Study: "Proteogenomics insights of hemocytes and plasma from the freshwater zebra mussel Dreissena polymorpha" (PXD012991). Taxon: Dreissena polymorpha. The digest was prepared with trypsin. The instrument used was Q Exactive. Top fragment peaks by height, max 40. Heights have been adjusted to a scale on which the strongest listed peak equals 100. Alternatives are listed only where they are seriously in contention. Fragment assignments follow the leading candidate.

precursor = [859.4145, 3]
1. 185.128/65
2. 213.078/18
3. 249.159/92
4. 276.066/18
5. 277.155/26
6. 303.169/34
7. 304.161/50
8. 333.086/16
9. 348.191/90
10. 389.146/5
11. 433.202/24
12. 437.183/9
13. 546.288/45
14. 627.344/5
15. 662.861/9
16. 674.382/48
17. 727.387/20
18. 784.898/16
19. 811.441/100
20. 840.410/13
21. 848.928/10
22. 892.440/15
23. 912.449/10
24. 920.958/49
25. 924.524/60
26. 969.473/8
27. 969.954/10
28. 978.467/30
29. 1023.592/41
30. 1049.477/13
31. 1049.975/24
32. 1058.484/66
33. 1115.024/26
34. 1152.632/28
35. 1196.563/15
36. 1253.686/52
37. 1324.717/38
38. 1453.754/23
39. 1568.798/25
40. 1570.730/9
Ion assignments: [(304.161, "y2+ +ER"), (433.202, "y3+ +E"), (546.288, "y4+ +L"), (674.382, "y5+ +K"), (811.441, "y6+ +H"), (924.524, "y7+ +I"), (1023.592, "y8+ +V"), (1152.632, "y9+ +E"), (1253.686, "y10+ +T"), (627.344, "y10++"), (1324.717, "y11+ +A"), (662.861, "y11++"), (1453.754, "y12+ +E"), (727.387, "y12++"), (1568.798, "y13+ +D"), (784.898, "y13++"), (848.928, "y14++ +Q"), (892.440, "y15++ +S"), (920.958, "y16++ +G"), (978.467, "y17++ +D"), (1058.484, "y18++ +C(+57.02)"), (1115.024, "y19++ +I"), (1196.563, "y20++ +Y"), (185.128, "b2+ +AI"), (348.191, "b3+ +Y"), (840.410, "y14-NH3++"), (912.449, "y16-NH3++"), (969.473, "y17-H2O++"), (969.954, "y17-NH3++"), (1049.477, "y18-H2O++"), (1049.975, "y18-NH3++"), (249.159, "internal IY-CO"), (276.066, "internal C(+57.02)D"), (277.155, "internal IY"), (333.086, "internal C(+57.02)DG"), (389.146, "internal IC(+57.02)D"), (437.183, "internal YIC(+57.02)")]
Interpretation: AIYIC(+57.02)DGSQDEATEVIHKLEER
Confidence: very strong
PTMs: carbamidomethylation on C5; Molecular formula: C109H174N30O40S; Bond coverage: 19 of 21; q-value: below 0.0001; Protein: phosphoenolpyruvate carboxykinase (GTP) (DPMN_174514, A0A9D4E6I1); Position in protein: 60-81; Neutral mass: 2575.222 Da